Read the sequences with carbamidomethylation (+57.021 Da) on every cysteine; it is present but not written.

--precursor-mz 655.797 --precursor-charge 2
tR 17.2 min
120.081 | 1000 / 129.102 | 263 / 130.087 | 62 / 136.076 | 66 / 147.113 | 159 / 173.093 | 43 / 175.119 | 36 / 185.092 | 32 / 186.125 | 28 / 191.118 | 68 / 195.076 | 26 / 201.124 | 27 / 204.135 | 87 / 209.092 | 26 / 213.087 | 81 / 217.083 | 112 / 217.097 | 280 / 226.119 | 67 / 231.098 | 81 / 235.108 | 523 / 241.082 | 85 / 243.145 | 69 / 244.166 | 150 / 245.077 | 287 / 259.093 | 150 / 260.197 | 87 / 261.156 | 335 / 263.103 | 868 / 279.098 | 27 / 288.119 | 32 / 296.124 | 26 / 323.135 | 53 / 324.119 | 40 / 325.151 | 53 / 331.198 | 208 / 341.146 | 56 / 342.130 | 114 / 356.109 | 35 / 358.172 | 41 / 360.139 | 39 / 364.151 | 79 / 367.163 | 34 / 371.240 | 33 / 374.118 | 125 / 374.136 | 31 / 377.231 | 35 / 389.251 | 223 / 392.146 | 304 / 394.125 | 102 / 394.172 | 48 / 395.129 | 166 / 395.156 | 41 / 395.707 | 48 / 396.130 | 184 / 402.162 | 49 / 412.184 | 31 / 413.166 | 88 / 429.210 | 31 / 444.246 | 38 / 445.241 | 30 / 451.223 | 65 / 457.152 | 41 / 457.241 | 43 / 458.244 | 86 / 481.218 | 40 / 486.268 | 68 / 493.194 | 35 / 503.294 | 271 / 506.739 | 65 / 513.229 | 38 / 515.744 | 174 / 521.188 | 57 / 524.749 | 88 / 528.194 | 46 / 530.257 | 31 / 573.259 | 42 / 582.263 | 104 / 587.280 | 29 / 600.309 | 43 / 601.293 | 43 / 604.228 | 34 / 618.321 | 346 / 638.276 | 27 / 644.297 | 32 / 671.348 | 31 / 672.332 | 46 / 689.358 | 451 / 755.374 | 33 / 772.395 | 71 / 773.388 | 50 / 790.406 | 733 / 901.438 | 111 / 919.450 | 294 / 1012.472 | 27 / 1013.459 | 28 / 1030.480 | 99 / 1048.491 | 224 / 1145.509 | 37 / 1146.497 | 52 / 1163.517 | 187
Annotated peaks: 120.08 imm(F); 129.10 y1-H2O; 130.09 y1-NH3; 147.11 y1; 173.09 TA internal; 186.13 y2-H2O; 204.14 y2; 213.09 ET-H2O internal; 217.08 DE-CO internal; 231.10 ET internal; 235.11 a2; 241.08 EE-H2O internal; 243.15 y3-H2O; 245.08 DE internal; 259.09 EE internal; 261.16 y3; 263.10 b2; 288.12 TAN[Deamidated] internal; 342.13 EET-H2O internal; 356.11 DEE-H2O internal; 358.17 N[Deamidated]NK internal; 360.14 EET internal; 364.15 a3; 371.24 y4-H2O; 374.12 DEE internal; 374.14 b3-H2O; 389.25 y4; 392.15 b3; 395.71 y8++; 402.16 TAN[Deamidated]N internal; 429.21 AN[Deamidated]NK internal; 451.22 y9-H2O++; 486.27 y5-NH3; 493.19 a4; 503.29 y5; 515.74 y10-H2O++; 521.19 b4; 524.75 y10++; 573.26 y11-H2O++; 582.26 y11++; 601.29 y6-NH3; 604.23 b5-H2O; 618.32 y6; 672.33 y7-NH3; 689.36 y7; 772.40 y8-H2O; 790.41 y8; 901.44 y9-H2O; 919.45 y9; 1030.48 y10-H2O; 1048.49 y10; 1145.51 y11-H2O; 1146.50 y11-NH3; 1163.52 y11
Sequence: FDEETAN[Deamidated]NKGGK
Confidence in the match: 95%
Elemental formula: C54H83N15O23
From protein: Tropomodulin-2 (TMOD2, Q9NZR1)
Observed mass: 1309.579 Da
Order not fixed by the main ion series: none

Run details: Species: Homo sapiens. Experimental condition: clinical group: histologically normal; time: adult; material: spinal cord; extract: SDS-PAGE gel protein fractionation; method: gel fractionation, LTQ Orbitrap Elite; fraction: 15. The proteins underwent trypsin digestion. Note that fragmentation was by HCD.